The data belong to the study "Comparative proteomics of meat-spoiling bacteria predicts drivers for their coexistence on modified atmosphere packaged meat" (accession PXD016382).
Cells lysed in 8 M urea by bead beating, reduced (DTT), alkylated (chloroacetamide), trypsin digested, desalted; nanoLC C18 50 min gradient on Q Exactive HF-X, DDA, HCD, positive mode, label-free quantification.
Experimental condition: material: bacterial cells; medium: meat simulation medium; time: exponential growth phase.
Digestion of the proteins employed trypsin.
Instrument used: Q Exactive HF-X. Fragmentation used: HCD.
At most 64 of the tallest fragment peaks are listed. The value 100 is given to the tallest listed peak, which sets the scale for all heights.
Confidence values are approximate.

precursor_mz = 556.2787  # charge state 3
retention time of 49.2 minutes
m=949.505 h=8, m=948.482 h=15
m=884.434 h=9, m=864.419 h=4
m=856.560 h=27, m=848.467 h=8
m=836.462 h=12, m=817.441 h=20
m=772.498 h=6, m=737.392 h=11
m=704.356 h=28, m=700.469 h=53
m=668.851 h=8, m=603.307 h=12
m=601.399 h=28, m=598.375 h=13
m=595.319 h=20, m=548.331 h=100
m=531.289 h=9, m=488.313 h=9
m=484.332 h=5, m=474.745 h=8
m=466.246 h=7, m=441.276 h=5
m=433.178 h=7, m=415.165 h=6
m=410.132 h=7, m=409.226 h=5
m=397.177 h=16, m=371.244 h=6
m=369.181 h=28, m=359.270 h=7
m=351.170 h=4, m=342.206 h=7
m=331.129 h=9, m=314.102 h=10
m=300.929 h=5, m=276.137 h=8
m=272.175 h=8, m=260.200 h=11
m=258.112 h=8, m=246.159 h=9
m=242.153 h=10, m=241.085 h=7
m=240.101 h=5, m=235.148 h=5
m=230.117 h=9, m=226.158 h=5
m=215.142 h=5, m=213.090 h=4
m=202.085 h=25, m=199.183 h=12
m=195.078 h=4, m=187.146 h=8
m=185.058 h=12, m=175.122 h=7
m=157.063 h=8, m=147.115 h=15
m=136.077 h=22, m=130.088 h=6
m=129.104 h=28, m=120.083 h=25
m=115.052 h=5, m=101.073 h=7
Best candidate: SNEFGALMITHYQR, 0.99
Elemental formula: C73H111N21O22S; Calculated monoisotopic mass: 1665.7933 Da; Share of listed intensity explained: 33%; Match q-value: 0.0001
Fragment matches:
m=949.505 h=8 <?>, m=948.482 h=15 <y7>
m=884.434 h=9 <?>, m=864.419 h=4 <?>
m=856.560 h=27 <?>, m=848.467 h=8 <?>
m=836.462 h=12 <?>, m=817.441 h=20 <y6>
m=772.498 h=6 <?>, m=737.392 h=11 <?>
m=704.356 h=28 <y5>, m=700.469 h=53 <?>
m=668.851 h=8 <y11^2>, m=603.307 h=12 <y4>
m=601.399 h=28 <?>, m=598.375 h=13 <?>
m=595.319 h=20 <y10^2>, m=548.331 h=100 <?>
m=531.289 h=9 <y8^2>, m=488.313 h=9 <?>
m=484.332 h=5 <?>, m=474.745 h=8 <y7^2>
m=466.246 h=7 <y3>, m=441.276 h=5 <?>
m=433.178 h=7 <?>, m=415.165 h=6 <?>
m=410.132 h=7 <?>, m=409.226 h=5 <y6^2>
m=397.177 h=16 <?>, m=371.244 h=6 <?>
m=369.181 h=28 <?>, m=359.270 h=7 <?>
m=351.170 h=4 <?>, m=342.206 h=7 <?>
m=331.129 h=9 <b3>, m=314.102 h=10 <b3-NH3>
m=300.929 h=5 <?>, m=276.137 h=8 <int(FGA)>
m=272.175 h=8 <?>, m=260.200 h=11 <?>
m=258.112 h=8 <?>, m=246.159 h=9 <?>
m=242.153 h=10 <int(GAL)>, m=241.085 h=7 <?>
m=240.101 h=5 <?>, m=235.148 h=5 <?>
m=230.117 h=9 <?>, m=226.158 h=5 <?>
m=215.142 h=5 <?>, m=213.090 h=4 <?>
m=202.085 h=25 <b2>, m=199.183 h=12 <?>
m=195.078 h=4 <?>, m=187.146 h=8 <?>
m=185.058 h=12 <b2-NH3>, m=175.122 h=7 <y1>
m=157.063 h=8 <?>, m=147.115 h=15 <?>
m=136.077 h=22 <Y immonium>, m=130.088 h=6 <?>
m=129.104 h=28 <?>, m=120.083 h=25 <F immonium>
m=115.052 h=5 <?>, m=101.073 h=7 <Q immonium>